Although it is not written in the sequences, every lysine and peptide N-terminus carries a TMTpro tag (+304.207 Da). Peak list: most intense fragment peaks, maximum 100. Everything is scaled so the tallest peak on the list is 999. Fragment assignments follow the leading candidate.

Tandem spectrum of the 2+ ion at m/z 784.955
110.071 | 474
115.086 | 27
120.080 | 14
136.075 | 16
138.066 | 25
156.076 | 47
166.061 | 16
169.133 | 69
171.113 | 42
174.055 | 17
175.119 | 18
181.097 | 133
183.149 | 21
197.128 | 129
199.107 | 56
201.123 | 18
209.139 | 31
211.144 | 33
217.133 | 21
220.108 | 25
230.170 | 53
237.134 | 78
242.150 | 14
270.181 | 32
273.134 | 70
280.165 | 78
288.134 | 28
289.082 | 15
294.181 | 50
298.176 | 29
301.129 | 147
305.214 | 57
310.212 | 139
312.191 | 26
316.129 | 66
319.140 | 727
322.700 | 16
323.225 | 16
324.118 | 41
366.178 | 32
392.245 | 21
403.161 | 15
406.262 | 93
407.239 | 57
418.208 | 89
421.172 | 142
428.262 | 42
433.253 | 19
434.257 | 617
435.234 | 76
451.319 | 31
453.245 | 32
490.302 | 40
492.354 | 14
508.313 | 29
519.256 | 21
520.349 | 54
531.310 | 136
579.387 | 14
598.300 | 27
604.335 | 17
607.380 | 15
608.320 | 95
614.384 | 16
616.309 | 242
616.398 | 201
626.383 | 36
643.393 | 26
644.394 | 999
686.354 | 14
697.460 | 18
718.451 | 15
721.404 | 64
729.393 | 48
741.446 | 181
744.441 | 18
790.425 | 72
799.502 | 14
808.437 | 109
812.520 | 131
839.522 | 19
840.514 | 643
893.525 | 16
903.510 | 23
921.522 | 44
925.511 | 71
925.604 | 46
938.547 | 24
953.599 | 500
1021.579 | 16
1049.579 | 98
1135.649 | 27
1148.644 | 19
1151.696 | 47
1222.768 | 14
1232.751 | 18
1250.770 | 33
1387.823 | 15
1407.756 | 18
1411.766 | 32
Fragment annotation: 319.140 [y2 +HY]; 418.208 [y3 +V]; 519.256 [y4 +T]; 616.309 [y5 +P]; 729.393 [y6 +L]; 925.511 [y8 +PV]; 1135.649 [y10 +PI]; 434.257 [b1 +E]; 531.310 [b2 +P]; 644.394 [b3 +I]; 741.446 [b4 +P]; 840.514 [b5 +V]; 953.599 [b6 +L]; 1151.696 [b8 +PT]; 1250.770 [b9 +V]; 1387.823 [b10 +H]; 301.129 [y2-H2O]; 598.300 [y5-H2O]; 626.383 [b3-H2O]; 1232.751 [b9-H2O]; 406.262 [a1]; 616.398 [a3]; 812.520 [a5]; 925.604 [a6]; 1222.768 [a9]; 169.133 [int PV-CO]; 171.113 [int PT-CO]; 181.097 [int PT-H2O]; 183.149 [int PI-CO]; 197.128 [int PV]; 199.107 [int PT]; 201.123 [int TV]; 209.139 [int VH-CO]; 211.144 [int PI]; 237.134 [int VH]; 280.165 [int PTV-H2O]; 294.181 [int LPT-H2O]; 298.176 [int PTV]; 310.212 [int IPV]; 312.191 [int LPT]; 435.234 [int PTVH]; 508.313 [int PVLPT]; 520.349 [int PIPVL]; 607.380 [int PVLPTV]; 110.071 [Imm-H]; 136.075 [Imm-Y]; 305.214 [tag ion]
Top hit: EPIPVLPTVHY, high
Molecular formula: C69[13C]7H118N14[15N]2O19
Calculated mass: 1567.8935 Da
Intensity explained: 79%
Cleavages seen: 10 of 10
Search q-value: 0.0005
Source protein: Succinate dehydrogenase [ubiquinone] flavoprotein subunit, mitochondrial (Sdha, Q8K2B3)
Residues: 398-408
Organism: Mus musculus
Order not fixed by the main ion series: none

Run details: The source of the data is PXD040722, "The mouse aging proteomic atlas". The biological material was derived from Mus musculus. Sample conditions: strain: C57BL/6J; genotype: wild type; mixed in run: ages 6, 15, 24 and 30 months. The digest was prepared with trypsin. Spectrometer: Orbitrap Fusion Lumos.